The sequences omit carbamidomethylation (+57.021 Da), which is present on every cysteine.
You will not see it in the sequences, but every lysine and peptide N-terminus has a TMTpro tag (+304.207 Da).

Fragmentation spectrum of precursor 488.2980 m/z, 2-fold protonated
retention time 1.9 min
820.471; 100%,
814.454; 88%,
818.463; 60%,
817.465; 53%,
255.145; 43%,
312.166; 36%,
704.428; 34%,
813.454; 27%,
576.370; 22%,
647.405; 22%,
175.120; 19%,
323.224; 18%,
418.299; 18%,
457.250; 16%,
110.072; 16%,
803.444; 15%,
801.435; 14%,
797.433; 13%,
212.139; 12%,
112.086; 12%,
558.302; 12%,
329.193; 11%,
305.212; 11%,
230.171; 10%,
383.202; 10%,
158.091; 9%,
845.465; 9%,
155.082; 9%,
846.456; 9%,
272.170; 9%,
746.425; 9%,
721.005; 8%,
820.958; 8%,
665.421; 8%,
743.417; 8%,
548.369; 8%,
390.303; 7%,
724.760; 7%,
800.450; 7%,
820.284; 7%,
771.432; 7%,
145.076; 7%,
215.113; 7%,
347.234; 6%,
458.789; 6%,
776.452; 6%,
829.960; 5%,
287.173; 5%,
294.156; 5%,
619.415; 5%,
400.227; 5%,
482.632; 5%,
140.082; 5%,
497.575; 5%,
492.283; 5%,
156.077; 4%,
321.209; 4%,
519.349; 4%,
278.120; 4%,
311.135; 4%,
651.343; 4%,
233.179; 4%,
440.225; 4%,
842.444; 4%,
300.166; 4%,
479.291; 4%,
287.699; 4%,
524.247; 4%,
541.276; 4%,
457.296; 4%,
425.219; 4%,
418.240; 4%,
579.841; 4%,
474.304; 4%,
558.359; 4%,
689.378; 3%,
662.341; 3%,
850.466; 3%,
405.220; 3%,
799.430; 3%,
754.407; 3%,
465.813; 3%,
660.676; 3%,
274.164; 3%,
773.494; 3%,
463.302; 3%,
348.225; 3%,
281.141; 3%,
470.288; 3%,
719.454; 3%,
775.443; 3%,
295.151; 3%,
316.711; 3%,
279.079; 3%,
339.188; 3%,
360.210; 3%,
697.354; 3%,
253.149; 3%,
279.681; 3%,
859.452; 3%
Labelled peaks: {"175.120": "y1", "272.170": "y2", "329.193": "y3", "400.227": "y4", "457.250": "y5", "558.302": "y6", "418.299": "b1", "519.349": "b2", "576.370": "b3", "647.405": "b4", "704.428": "b5", "158.091": "y1-NH3", "255.145": "y2-NH3", "312.166": "y3-NH3", "383.202": "y4-NH3", "440.225": "y5-NH3", "541.276": "y6-NH3", "558.359": "b3-H2O", "390.303": "a1", "548.369": "a3", "619.415": "a4", "479.291": "precursor-H2O²⁺", "112.086": "immonium R-NH3", "305.212": "cleaved tag"}
Candidate: LTGAGPR
Match confidence: near certain
PTMs: only the fixed ones
Chemical formula: C36[13C]7H75N11[15N]2O12
Calculated mass: 974.5834 Da
Precursor error: -2.0 ppm
Share of listed intensity explained: 31%
Cleavages seen: 6 of 6
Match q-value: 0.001
From protein: Carnosine synthase 1 (CARNS1, A5YM72)
Protein's organism: Homo sapiens
Stretches of unproven order: none

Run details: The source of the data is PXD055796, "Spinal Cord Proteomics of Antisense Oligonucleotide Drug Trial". Species sampled: Homo sapiens. Recorded for this sample: run type: fraction series; material: spinal cord tissue; extract: high-pH reversed-phase peptide fraction; fraction: 86. The digesting enzyme was trypsin. The instrument was Orbitrap Astral, and the fragmentation method was HCD.